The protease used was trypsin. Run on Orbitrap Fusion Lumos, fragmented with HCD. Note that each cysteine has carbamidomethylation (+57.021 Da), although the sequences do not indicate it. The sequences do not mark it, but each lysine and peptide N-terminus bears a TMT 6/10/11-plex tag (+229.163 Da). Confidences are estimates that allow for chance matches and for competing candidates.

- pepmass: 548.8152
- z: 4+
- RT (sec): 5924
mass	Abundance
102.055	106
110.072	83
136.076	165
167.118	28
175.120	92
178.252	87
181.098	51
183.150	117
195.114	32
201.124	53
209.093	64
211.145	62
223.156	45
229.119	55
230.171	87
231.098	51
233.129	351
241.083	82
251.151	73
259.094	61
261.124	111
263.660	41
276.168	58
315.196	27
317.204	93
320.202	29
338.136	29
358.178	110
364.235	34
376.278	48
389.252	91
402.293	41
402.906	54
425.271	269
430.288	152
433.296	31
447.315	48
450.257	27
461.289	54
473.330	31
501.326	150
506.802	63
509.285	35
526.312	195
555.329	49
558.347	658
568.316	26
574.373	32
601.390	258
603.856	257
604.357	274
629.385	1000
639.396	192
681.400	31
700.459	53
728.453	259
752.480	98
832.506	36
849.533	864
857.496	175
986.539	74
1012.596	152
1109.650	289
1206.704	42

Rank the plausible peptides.
* SLAGAVEEPPYPILHITR (very high, 99%)

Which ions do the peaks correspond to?
| m/z | ion |
|---|---|
| 102.055 | immonium E |
| 110.072 | immonium H |
| 136.076 | immonium Y |
| 167.118 | internal PP-CO |
| 175.120 | y1 |
| 183.150 | internal PI-CO |
| 195.114 | internal PP |
| 201.124 | internal VE-CO |
| 211.145 | internal PI |
| 223.156 | internal LH-CO |
| 229.119 | internal VE |
| 230.171 | whole tag |
| 231.098 | internal EE-CO |
| 233.129 | internal PY-CO |
| 241.083 | internal EE-H2O |
| 251.151 | internal LH |
| 259.094 | internal EE |
| 261.124 | internal PY |
| 263.660 | y4 2+ |
| 276.168 | y2 |
| 317.204 | b1 |
| 320.202 | y5 2+ |
| 358.178 | internal PPY |
| 364.235 | internal ILH |
| 389.252 | y3 |
| 402.293 | a2 |
| 402.906 | y10 3+ |
| 425.271 | y7 2+ |
| 430.288 | b2 |
| 461.289 | internal PILH |
| 473.330 | a3 |
| 501.326 | b3 |
| 506.802 | y8 2+ |
| 509.285 | y4-NH3 |
| 526.312 | y4 |
| 555.329 | y9 2+ |
| 558.347 | b4 |
| 568.316 | internal PPYPI |
| 574.373 | internal PILHI |
| 601.390 | a5 |
| 603.856 | y10 2+ |
| 604.357 | y10 2+ isotope |
| 629.385 | b5 |
| 639.396 | y5 |
| 681.400 | internal PPYPIL |
| 700.459 | a6 |
| 728.453 | b6 |
| 752.480 | y6 |
| 832.506 | y7-NH3 |
| 849.533 | y7 |
| 857.496 | b7 |
| 986.539 | b8 |
| 1012.596 | y8 |
| 1109.650 | y9 |
| 1206.704 | y10 |

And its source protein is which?
SAM-dependent methyltransferase (Dhaf_2731, B8FWE5), residues 40 to 57.

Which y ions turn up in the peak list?
y1, y2, y3, y4, y5, y6, y7, y8, y9 and y10.